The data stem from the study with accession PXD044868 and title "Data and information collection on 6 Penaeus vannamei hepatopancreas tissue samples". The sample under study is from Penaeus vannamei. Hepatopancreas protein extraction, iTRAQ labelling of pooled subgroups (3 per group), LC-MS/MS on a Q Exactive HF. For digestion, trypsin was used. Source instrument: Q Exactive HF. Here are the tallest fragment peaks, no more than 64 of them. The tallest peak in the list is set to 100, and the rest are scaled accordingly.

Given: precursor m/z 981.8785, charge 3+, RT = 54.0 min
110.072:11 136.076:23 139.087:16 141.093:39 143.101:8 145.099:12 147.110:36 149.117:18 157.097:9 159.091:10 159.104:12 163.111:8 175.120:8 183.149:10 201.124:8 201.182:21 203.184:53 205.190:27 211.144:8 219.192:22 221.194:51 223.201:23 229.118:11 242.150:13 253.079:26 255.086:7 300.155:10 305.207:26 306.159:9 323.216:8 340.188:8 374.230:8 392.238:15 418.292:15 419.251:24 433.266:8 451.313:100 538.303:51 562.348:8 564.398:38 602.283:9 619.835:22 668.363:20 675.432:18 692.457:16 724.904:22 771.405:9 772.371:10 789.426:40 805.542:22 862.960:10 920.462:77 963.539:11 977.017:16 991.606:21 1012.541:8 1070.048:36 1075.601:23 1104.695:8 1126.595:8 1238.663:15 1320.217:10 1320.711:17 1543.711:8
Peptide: [+304.2054]-SVAIREDYPIEFDIADLQIK[+304.2054] - confident
Modifications: an iTRAQ 8-plex tag on the N-terminus and an iTRAQ 8-plex tag on K20; Molecular formula: C120[13C]14H215N31[15N]2O40; Calculated mass: 2942.6214 Da; Matched intensity: 55%; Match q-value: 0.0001; Protein: Cadherin domain-containing protein (C7M84_013426, A0A423SW38); Location: 149-168; Protein's organism: Penaeus vannamei; Specificity: one end was not made by the enzyme; Order not fixed by the main ion series: V2-A3, R5-D7
Annotated peaks:
110.072 11 none
136.076 23 imm Y
139.087 16 none
141.093 39 none
143.101 8 none
145.099 12 none
147.110 36 none
149.117 18 none
157.097 9 none
159.091 10 none
159.104 12 none
163.111 8 none
175.120 8 none
183.149 10 internal PI-CO
201.124 8 internal DI-CO
201.182 21 none
203.184 53 none
205.190 27 none
211.144 8 internal PI
219.192 22 none
221.194 51 none
223.201 23 none
229.118 11 internal DI
242.150 13 internal LQ
253.079 26 none
255.086 7 none
300.155 10 internal DIA
305.207 26 none
306.159 9 none
323.216 8 none
340.188 8 internal PIE
374.230 8 none
392.238 15 b1
418.292 15 none
419.251 24 none
433.266 8 none
451.313 100 y1
538.303 51 b7²⁺
562.348 8 b3
564.398 38 y2
602.283 9 internal PIEFD
619.835 22 b8²⁺
668.363 20 b9²⁺
675.432 18 b4
692.457 16 y3
724.904 22 b10²⁺
771.405 9 none
772.371 10 none
789.426 40 b11²⁺
805.542 22 y4
862.960 10 b12²⁺
920.462 77 b13²⁺
963.539 11 none
977.017 16 b14²⁺
991.606 21 y6
1012.541 8 b15²⁺
1070.048 36 b16²⁺
1075.601 23 b7
1104.695 8 y7
1126.595 8 b17²⁺
1238.663 15 b8
1320.217 10 none
1320.711 17 none
1543.711 8 none